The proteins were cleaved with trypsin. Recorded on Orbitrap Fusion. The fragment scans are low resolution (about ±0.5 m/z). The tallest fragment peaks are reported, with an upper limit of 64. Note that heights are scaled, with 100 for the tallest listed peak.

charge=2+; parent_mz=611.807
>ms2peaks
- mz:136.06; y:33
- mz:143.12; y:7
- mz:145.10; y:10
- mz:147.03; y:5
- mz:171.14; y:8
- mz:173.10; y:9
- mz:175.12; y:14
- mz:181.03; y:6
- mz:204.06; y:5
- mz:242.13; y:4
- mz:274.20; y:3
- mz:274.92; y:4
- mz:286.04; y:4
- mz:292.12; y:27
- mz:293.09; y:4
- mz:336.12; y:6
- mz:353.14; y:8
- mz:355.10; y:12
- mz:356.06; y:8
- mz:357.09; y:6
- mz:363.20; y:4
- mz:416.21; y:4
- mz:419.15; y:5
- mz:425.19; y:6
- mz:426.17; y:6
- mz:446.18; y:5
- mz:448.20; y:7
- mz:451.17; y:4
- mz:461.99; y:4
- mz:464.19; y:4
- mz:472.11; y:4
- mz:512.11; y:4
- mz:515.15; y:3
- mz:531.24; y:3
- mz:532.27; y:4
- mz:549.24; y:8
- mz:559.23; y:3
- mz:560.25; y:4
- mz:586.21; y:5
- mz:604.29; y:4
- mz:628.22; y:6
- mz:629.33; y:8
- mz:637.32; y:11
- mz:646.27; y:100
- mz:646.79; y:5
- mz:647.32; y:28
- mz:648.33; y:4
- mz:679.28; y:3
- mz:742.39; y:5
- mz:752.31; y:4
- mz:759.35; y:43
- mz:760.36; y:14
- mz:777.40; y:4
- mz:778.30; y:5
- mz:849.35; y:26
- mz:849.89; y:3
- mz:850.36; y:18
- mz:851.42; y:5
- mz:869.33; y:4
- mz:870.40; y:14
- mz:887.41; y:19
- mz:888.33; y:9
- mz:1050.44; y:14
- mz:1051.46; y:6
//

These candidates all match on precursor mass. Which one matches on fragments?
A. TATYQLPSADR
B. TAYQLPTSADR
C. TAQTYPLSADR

Candidate B. Ion matches (b and y): 5 for A, 11 for B and 5 for C.

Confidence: confident, 99%
Marked peaks:
136.06: immonium Y
145.10: a2
173.10: b2
175.12: y1
336.12: b3
446.18: b4-H2O
448.20: y4
464.19: b4
531.24: y5-H2O
532.27: y5-NH3
559.23: b5-H2O
560.25: b5-NH3
628.22: y6-H2O
629.33: y6-NH3
646.27: y6
742.39: y7-NH3
759.35: y7
760.36: y7+i
869.33: y8-H2O
870.40: y8-NH3
887.41: y8
888.33: y8+i
1050.44: y9
1051.46: y9+i